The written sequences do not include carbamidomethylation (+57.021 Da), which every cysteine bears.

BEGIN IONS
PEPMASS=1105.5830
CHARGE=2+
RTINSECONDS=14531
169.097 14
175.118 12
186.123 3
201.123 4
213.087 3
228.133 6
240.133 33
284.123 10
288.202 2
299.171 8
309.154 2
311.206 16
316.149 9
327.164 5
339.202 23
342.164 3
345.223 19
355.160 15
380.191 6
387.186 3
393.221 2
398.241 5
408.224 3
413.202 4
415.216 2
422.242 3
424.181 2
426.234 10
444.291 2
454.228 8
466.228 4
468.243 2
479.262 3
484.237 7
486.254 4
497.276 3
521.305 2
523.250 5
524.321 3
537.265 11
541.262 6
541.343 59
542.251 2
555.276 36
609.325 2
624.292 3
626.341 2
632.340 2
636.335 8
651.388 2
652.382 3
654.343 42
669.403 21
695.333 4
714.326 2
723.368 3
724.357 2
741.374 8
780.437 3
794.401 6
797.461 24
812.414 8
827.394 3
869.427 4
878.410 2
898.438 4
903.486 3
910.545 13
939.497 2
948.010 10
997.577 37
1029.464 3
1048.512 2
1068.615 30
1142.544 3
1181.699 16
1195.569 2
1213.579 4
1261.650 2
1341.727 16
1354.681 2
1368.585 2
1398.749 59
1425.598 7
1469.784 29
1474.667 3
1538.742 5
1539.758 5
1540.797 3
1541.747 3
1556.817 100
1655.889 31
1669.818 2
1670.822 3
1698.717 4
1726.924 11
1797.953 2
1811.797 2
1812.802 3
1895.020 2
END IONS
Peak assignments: 175.118 y1 +R, 288.202 y2 +I, 345.223 y3 +G, 444.291 y4 +V, 541.343 y5 +P, 669.403 y6 +Q, 797.461 y7 +Q, 910.545 y8 +L, 997.577 y9 +S, 1068.615 y10 +A, 1181.699 y11 +L, 1341.727 y12 +C, 1398.749 y13 +G, 1469.784 y14 +A, 1556.817 y15 +S, 1655.889 y16 +V, 1726.924 y17 +A, 1797.953 y18 +A, 1895.020 y19 +P, 948.010 y19++, 201.123 b2 +SL, 316.149 b3 +D, 413.202 b4 +P, 484.237 b5 +A, 555.276 b6 +A, 654.343 b7 +V, 741.374 b8 +S, 812.414 b9 +A, 869.427 b10 +G, 1029.464 b11 +C, 1142.544 b12 +L, 1213.579 b13 +A, 1541.747 b16 +SLQ, 1669.818 b17 +Q, 524.321 y5-NH3, 652.382 y6-NH3, 780.437 y7-NH3, 939.497 y19-NH3++, 466.228 b5-H2O, 537.265 b6-H2O, 636.335 b7-H2O, 723.368 b8-H2O, 794.401 b9-H2O, 1195.569 b13-H2O, 169.097 int(PA), 213.087 int(DP), 240.133 int(PAA), 284.123 int(DPA), 339.202 int(PAAV), 355.160 int(DPAA), 426.234 int(PAAVS), 1670.822 b17 M+1
Peptide call: SLDPAAVSAGCLASLQQPVGIR
How sure: confident, 99%
Backbone bonds with an ion: 20 of 21 | Organism: Homo sapiens | Precursor neutral mass: 2209.151 Da | Stretches of unproven order: S1-L2

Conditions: The sample under study is from Homo sapiens. Experimental condition: strain: K562; treatment: none (nuclear proteome); extract: nuclear extract, FASP digest; method: label-free, SAX fractionation; fraction: SAX pH 11. Ion dissociation was performed by HCD.